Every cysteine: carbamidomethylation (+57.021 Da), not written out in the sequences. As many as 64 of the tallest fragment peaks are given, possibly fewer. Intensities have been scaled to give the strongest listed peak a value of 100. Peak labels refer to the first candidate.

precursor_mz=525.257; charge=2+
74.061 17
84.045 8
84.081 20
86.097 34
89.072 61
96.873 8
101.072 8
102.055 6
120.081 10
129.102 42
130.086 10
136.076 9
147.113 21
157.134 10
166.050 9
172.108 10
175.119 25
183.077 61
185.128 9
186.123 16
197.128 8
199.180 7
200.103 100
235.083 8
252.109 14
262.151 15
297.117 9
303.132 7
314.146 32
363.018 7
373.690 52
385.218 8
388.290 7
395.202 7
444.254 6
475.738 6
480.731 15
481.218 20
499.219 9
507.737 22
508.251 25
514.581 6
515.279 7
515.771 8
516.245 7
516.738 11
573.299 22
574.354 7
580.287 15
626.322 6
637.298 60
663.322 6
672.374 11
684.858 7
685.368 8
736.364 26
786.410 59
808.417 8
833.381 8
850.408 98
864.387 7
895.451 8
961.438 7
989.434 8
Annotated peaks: 175.119 = y_1 | 262.151 = y_2 | 508.251 = y_4 | 637.298 = y_5 | 736.364 = y_6 | 850.408 = y_7 | 200.103 = b_2 | 314.146 = b_3 | 444.254 = y_4-CH4SO | 573.299 = y_5-CH4SO | 786.410 = y_7-CH4SO | 833.381 = y_7-NH3 | 961.438 = y_8-NH3 | 480.731 = y_8-H2O++ | 183.077 = b_2-NH3 | 297.117 = b_3-NH3 | 395.202 = b_4-H2O | 172.108 = a_2 | 516.245 = parent-H2O++ | 516.738 = parent-NH3++ | 84.045 = imm E-H2O | 101.072 = imm Q | 102.055 = imm E
Proposed sequence: AQNVEM[Oxidation]VSR - confident
Modified residues: oxidation on M6
Molecular formula: C41H72N14O16S
Theoretical neutral mass: 1048.4971 Da
Share of listed intensity explained: 53%
Bond coverage: 6 of 8
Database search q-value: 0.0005

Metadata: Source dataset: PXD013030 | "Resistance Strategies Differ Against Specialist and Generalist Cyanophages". Experimental condition: organism: Synechococcus; treatment: cyanophage infection. Protease: trypsin. For these measurements the instrument was Q Exactive and fragmentation was done by HCD.